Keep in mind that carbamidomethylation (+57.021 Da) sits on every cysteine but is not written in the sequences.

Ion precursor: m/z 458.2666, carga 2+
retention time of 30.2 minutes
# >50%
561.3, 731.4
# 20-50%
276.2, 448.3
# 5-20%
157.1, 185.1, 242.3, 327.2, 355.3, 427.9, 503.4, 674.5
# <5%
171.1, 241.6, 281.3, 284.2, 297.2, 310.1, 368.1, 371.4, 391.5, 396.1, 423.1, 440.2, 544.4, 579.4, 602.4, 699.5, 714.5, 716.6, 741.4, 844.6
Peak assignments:
276.2,y2+ +TR
448.3,y4+ +GD
561.3,y5+ +I
281.3,y5++
674.5,y6+ +L
731.4,y7+ +G
844.6,y8+ +L
185.1,b2+ +AL
242.3,b3+ +G
355.3,b4+ +L
741.4,b8+
714.5,y7-NH3+
327.2,a4+
157.1,a2+ or y1-H2O+
Match: ALGLIGDTR
Confidence in the match: 0.99
Modifications: none
Molecular formula: C39H70N12O13
Calculated mass: 914.5185 Da
Matched intensity: 88%

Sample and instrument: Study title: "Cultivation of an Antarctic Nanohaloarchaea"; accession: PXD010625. The peptides come from proteins digested with trypsin. Instrument | Orbitrap Fusion Lumos. Fragments were measured at unit resolution, so match them within 0.5 m/z.